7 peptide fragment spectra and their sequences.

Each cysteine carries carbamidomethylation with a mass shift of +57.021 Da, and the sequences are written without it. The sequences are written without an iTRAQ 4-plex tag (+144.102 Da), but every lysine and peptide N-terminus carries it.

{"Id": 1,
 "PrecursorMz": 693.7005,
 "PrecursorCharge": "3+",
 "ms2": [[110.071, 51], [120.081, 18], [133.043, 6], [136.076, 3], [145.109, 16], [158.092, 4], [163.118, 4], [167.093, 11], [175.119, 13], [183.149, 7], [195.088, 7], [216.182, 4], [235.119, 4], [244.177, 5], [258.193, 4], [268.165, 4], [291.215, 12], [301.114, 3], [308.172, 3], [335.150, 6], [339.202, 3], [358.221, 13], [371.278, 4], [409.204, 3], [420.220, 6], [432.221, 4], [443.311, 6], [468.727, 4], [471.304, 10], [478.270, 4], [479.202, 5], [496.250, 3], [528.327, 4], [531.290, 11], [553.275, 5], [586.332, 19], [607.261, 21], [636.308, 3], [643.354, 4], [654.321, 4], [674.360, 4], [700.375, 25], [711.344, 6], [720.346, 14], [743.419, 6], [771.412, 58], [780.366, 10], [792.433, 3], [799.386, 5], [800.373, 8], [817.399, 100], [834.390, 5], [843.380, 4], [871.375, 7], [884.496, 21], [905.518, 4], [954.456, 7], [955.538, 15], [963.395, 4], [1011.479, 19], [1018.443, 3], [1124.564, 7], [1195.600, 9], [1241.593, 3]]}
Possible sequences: {"VNIDGGAIALGHPLGASGCR": "99%"}
Theoretical neutral mass: 2078.0813 Da
Precursor error: -0.8 ppm
Precursor neutral mass: 2078.080 Da
Residues whose order the peaks leave open: G15-A16, S17-G18
Peak identities: 175.119 [y(1)], 335.150 [y(2)], 479.202 [y(4)], 607.261 [y(6)], 720.346 [y(7)], 817.399 [y(8)], 409.204 [y(8)^2], 954.456 [y(9)], 1011.479 [y(10)], 1124.564 [y(11)], 1195.600 [y(12)], 244.177 [b(1)], 358.221 [b(2)], 471.304 [b(3)], 586.332 [b(4)], 643.354 [b(5)], 700.375 [b(6)], 771.412 [b(7)], 884.496 [b(8)], 955.538 [b(9)], 158.092 [y(1)-NH3], 799.386 [y(8)-H2O], 800.373 [y(8)-NH3], 468.727 [y(9)-H2O^2], 792.433 [b(16)-NH3^2], 216.182 [a(1)], 443.311 [a(3)], 743.419 [a(7)], 167.093 [internal GH-CO], 195.088 [internal GH], 235.119 [internal HP], 268.165 [internal PLG], 301.114 [internal DGGA], 308.172 [internal LGH], 339.202 [internal PLGA], 110.071 [Imm-H], 133.043 [Imm-C(cam)], 145.109 [cleaved tag]

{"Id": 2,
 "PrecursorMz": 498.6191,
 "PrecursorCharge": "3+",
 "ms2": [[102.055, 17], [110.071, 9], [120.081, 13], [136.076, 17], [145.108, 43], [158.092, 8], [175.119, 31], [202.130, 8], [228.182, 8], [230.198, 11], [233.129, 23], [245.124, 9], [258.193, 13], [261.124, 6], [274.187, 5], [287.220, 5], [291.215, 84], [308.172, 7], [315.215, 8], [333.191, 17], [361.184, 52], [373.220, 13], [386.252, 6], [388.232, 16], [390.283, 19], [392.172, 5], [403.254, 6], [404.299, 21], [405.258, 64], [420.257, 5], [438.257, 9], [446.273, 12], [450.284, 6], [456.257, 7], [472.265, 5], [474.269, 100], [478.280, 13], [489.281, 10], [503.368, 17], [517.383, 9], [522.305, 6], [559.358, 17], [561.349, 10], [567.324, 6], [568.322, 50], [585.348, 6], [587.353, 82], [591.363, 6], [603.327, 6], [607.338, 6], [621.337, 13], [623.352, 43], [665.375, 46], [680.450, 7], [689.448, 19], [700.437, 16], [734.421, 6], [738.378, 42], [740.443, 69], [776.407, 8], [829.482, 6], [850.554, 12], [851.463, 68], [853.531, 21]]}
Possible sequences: {"TDLLLEPYNK": "99%"}
Theoretical neutral mass: 1492.8381 Da
Precursor error: -1.7 ppm
Precursor neutral mass: 1492.835 Da
Residues whose order the peaks leave open: T1-D2
Peak identities: 291.215 [y(1)], 405.258 [y(2)], 568.322 [y(3)], 665.375 [y(4)], 333.191 [y(4)^2], 361.184 [b(2)], 474.269 [b(3)], 587.353 [b(4)], 700.437 [b(5)], 829.482 [b(6)], 274.187 [y(1)-NH3], 388.232 [y(2)-NH3], 776.407 [y(5)-H2O], 456.257 [b(3)-H2O], 446.273 [a(3)], 559.358 [a(4)], 233.129 [internal PY-CO], 261.124 [internal PY], 102.055 [Imm-E], 136.076 [Imm-Y], 145.108 [cleaved tag]

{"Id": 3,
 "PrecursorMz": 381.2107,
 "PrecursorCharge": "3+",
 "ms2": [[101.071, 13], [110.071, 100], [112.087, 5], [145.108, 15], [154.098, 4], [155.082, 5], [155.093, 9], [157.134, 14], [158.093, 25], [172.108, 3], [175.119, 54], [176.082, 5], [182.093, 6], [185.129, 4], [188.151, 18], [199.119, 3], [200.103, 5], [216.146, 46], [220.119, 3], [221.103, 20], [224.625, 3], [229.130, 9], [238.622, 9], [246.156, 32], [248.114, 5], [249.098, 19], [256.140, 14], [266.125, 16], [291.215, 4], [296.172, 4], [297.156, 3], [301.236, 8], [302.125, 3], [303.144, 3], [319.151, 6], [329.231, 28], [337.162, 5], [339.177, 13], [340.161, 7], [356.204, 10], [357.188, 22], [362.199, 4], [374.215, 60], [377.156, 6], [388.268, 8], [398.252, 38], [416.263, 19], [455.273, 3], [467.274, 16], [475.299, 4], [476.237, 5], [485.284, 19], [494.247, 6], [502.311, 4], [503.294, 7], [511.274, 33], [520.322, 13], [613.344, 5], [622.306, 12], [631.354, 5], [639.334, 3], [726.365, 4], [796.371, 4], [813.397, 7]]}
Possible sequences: {"ALSSQHQAR": "99%"}
Theoretical neutral mass: 1140.6122 Da
Precursor error: -1.6 ppm
Precursor neutral mass: 1140.610 Da
Residues whose order the peaks leave open: none
Peak identities: 175.119 [y(1)], 246.156 [y(2)], 374.215 [y(3)], 511.274 [y(4)], 256.140 [y(4)^2], 639.334 [y(5)], 726.365 [y(6)], 813.397 [y(7)], 216.146 [b(1)], 329.231 [b(2)], 416.263 [b(3)], 503.294 [b(4)], 631.354 [b(5)], 158.093 [y(1)-NH3], 229.130 [y(2)-NH3], 356.204 [y(3)-H2O], 357.188 [y(3)-NH3], 494.247 [y(4)-NH3], 622.306 [y(5)-NH3], 796.371 [y(7)-NH3], 398.252 [b(3)-H2O], 485.284 [b(4)-H2O], 613.344 [b(5)-H2O], 188.151 [a(1)], 301.236 [a(2)], 388.268 [a(3)], 475.299 [a(4)], 172.108 [internal QA-CO], 200.103 [internal QA], 266.125 [internal QH], 337.162 [internal HQA], 101.071 [Imm-Q], 110.071 [Imm-H], 112.087 [Imm-R-NH3], 145.108 [cleaved tag]

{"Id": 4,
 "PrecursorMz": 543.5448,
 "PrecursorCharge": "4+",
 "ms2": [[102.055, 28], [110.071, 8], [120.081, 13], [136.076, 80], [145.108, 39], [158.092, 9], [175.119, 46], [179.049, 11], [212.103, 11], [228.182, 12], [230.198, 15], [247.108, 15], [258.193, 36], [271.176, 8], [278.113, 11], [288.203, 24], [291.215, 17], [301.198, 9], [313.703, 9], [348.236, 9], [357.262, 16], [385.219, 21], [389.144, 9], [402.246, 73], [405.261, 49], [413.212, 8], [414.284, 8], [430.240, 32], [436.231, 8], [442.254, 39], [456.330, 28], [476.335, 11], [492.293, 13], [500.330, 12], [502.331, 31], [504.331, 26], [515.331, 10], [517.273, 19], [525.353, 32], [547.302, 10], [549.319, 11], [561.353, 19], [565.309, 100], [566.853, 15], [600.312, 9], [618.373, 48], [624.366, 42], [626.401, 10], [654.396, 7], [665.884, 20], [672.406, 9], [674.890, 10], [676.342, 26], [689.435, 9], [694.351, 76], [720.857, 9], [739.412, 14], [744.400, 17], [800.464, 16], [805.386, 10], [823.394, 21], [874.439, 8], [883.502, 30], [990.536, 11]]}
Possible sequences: {"IFVGGIKEDTEEYNLR": "99%"}
Theoretical neutral mass: 2170.1514 Da
Precursor error: -0.6 ppm
Precursor neutral mass: 2170.150 Da
Residues whose order the peaks leave open: none
Peak identities: 175.119 [y(1)], 288.203 [y(2)], 402.246 [y(3)], 565.309 [y(4)], 694.351 [y(5)], 823.394 [y(6)], 720.857 [y(10)^2], 258.193 [b(1)], 405.261 [b(2)], 504.331 [b(3)], 561.353 [b(4)], 618.373 [b(5)], 502.331 [b(7)^2], 566.853 [b(8)^2], 624.366 [b(9)^2], 674.890 [b(10)^2], 739.412 [b(11)^2], 158.092 [y(1)-NH3], 271.176 [y(2)-NH3], 385.219 [y(3)-NH3], 547.302 [y(4)-H2O], 676.342 [y(5)-H2O], 805.386 [y(6)-H2O], 665.884 [b(10)-H2O^2], 230.198 [a(1)], 476.335 [a(3)], 278.113 [internal YN], 500.330 [internal GGIK], 515.331 [internal IKE], 517.273 [internal KED], 102.055 [Imm-E], 120.081 [Imm-F], 136.076 [Imm-Y], 145.108 [cleaved tag]

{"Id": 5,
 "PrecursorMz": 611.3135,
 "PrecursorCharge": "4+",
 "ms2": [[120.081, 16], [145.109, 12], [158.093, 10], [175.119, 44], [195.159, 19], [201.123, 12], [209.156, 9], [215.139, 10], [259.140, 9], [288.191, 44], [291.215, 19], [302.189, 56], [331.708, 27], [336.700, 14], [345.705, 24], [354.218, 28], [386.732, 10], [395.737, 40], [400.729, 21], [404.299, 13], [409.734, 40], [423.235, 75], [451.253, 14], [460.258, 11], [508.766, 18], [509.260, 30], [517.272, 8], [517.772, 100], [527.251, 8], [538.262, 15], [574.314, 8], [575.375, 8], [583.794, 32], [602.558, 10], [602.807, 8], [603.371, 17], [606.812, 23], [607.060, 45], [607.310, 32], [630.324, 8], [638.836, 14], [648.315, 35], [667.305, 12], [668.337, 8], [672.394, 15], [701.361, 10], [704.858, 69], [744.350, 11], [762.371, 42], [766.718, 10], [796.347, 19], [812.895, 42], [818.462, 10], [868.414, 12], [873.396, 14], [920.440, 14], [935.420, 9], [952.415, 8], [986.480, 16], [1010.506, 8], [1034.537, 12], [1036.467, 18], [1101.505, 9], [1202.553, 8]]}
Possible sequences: {"KGESQTDIEITREEDFTR": "99%"}
Theoretical neutral mass: 2441.2278 Da
Precursor error: -1.2 ppm
Precursor neutral mass: 2441.225 Da
Residues whose order the peaks leave open: G2-E3, T11-R12, F16-T17
Peak identities: 175.119 [y(1)], 423.235 [y(3)], 538.262 [y(4)], 667.305 [y(5)], 796.347 [y(6)], 527.251 [y(8)^2], 583.794 [y(9)^2], 648.315 [y(10)^2], 704.858 [y(11)^2], 762.371 [y(12)^2], 812.895 [y(13)^2], 920.440 [y(15)^2], 209.156 [b(1)^2], 603.371 [b(3)], 302.189 [b(3)^2], 345.705 [b(4)^2], 818.462 [b(5)], 409.734 [b(5)^2], 460.258 [b(6)^2], 1034.537 [b(7)], 517.772 [b(7)^2], 574.314 [b(8)^2], 638.836 [b(9)^2], 1010.506 [b(15)^2], 158.093 [y(1)-NH3], 259.140 [y(2)-NH3], 935.420 [y(7)-NH3], 1036.467 [y(8)-NH3], 868.414 [y(14)-NH3^2], 672.394 [b(4)-H2O], 336.700 [b(4)-H2O^2], 400.729 [b(5)-H2O^2], 451.253 [b(6)-H2O^2], 508.766 [b(7)-H2O^2], 509.260 [b(7)-NH3^2], 630.324 [b(9)-NH3^2], 575.375 [a(3)], 606.812 [parent-H2O^4], 607.060 [parent-NH3^4], 215.139 [internal IT], 120.081 [Imm-F], 145.109 [cleaved tag], 607.310 [parent-NH3^4 iso1]

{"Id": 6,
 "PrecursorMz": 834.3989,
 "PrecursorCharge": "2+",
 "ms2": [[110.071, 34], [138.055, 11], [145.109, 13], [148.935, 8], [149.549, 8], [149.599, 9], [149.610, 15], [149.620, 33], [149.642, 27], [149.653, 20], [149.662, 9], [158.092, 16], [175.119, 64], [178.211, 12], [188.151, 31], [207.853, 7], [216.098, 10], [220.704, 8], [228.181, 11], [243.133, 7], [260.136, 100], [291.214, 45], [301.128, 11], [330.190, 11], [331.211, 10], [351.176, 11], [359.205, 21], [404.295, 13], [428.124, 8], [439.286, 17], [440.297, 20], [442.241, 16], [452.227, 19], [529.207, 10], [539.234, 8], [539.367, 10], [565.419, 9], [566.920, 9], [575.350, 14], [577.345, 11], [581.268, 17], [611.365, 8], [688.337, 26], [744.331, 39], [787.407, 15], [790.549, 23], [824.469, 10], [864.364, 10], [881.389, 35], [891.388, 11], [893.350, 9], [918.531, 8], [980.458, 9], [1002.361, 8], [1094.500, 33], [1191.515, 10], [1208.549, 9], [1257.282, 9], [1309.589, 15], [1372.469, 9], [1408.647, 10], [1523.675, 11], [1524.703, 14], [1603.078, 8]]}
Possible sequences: {"DVTNNVHYENYR": "99%"}
Theoretical neutral mass: 1666.7821 Da
Precursor error: +0.7 ppm
Precursor neutral mass: 1666.783 Da
Residues whose order the peaks leave open: N10-Y11
Peak identities: 175.119 [y(1)], 452.227 [y(3)], 581.268 [y(4)], 744.331 [y(5)], 881.389 [y(6)], 980.458 [y(7)], 1094.500 [y(8)], 1208.549 [y(9)], 1309.589 [y(10)], 260.136 [b(1)], 359.205 [b(2)], 688.337 [b(5)], 787.407 [b(6)], 158.092 [y(1)-NH3], 864.364 [y(6)-NH3], 1191.515 [y(9)-NH3], 442.241 [b(3)-H2O], 331.211 [a(2)], 216.098 [internal TN], 301.128 [internal HY], 351.176 [internal NVH], 110.071 [Imm-H], 145.109 [cleaved tag]

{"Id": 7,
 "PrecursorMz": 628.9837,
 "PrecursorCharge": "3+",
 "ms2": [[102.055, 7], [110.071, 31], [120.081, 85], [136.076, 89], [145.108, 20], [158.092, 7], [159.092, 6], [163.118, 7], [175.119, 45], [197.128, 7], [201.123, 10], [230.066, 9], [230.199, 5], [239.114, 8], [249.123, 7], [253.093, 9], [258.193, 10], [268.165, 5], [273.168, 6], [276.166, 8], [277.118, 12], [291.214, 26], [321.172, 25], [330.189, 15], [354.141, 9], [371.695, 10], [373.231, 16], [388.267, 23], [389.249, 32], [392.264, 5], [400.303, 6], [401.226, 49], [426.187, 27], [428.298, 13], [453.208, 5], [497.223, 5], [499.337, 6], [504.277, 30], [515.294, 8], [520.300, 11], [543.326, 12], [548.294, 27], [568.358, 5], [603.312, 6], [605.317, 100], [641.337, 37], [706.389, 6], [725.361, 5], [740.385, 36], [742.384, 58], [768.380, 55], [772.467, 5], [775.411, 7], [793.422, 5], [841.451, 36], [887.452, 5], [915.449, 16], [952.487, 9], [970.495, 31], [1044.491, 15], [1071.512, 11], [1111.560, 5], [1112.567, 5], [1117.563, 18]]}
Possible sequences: {"GAGAFGYFEVTHDITR": "99%"}
Theoretical neutral mass: 1883.9288 Da
Precursor error: +0.3 ppm
Precursor neutral mass: 1883.929 Da
Residues whose order the peaks leave open: G1-A2
Peak identities: 175.119 [y(1)], 276.166 [y(2)], 389.249 [y(3)], 504.277 [y(4)], 641.337 [y(5)], 321.172 [y(5)^2], 742.384 [y(6)], 371.695 [y(6)^2], 841.451 [y(7)], 970.495 [y(8)], 1117.563 [y(9)], 273.168 [b(2)], 330.189 [b(3)], 401.226 [b(4)], 548.294 [b(5)], 605.317 [b(6)], 768.380 [b(7)], 915.449 [b(8)], 1044.491 [b(9)], 158.092 [y(1)-NH3], 725.361 [y(6)-NH3], 952.487 [y(8)-H2O], 373.231 [a(4)], 520.300 [a(5)], 740.385 [a(7)], 887.452 [a(8)], 201.123 [internal VT], 239.114 [internal TH], 249.123 [internal FE-CO], 253.093 [internal HD], 277.118 [internal FE], 354.141 [internal THD], 453.208 [internal VTHD], 102.055 [Imm-E], 110.071 [Imm-H], 120.081 [Imm-F], 136.076 [Imm-Y], 145.108 [cleaved tag]

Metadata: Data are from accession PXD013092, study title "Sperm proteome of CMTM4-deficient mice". The sample was sourced from Mus musculus. Conditions of this sample: material: sperm; itraq mix: Cmtm4 knockout and wild type. The sample was digested using trypsin. Instrument = Q Exactive.